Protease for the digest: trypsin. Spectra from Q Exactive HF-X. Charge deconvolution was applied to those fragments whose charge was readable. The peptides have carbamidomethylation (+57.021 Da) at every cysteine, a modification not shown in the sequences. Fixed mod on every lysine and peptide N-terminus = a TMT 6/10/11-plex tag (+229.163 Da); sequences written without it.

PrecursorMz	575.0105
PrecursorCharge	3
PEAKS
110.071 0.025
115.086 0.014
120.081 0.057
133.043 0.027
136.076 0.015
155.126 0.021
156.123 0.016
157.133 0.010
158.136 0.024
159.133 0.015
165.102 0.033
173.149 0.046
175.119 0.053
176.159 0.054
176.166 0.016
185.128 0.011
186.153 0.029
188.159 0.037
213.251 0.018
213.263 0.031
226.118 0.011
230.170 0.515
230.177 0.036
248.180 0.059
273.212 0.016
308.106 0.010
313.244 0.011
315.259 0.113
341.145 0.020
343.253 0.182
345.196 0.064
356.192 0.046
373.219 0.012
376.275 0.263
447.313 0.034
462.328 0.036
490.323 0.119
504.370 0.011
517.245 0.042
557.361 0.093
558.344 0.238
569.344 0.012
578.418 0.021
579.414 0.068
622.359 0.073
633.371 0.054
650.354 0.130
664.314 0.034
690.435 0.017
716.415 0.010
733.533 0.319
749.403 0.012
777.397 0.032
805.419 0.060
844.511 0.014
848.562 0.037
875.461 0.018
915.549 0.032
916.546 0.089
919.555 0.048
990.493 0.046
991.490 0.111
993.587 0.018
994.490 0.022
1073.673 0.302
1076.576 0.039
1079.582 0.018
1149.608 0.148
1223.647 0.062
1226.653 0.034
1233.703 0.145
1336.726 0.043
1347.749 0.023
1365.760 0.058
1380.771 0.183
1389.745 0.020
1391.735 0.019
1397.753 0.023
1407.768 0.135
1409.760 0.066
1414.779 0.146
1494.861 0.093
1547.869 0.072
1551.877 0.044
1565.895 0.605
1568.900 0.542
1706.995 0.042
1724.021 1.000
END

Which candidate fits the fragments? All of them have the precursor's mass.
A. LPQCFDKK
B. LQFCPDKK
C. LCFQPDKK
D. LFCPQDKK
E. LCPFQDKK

Choice D, LFCPQDKK.

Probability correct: 99%
Interpreted peaks: y1 (376.275), y2 (733.533), y3 (848.562), y5 (1073.673), y6 (1233.703), y7 (1380.771), b1 (343.253), b2 (490.323), b3 (650.354), b5 (875.461), b6 (990.493), b7 (1347.749), a1 (315.259), a2 (462.328), a3 (622.359), internal PQD (341.145), imm. F (120.081), imm. C(cam) (133.043), tag ion (230.170)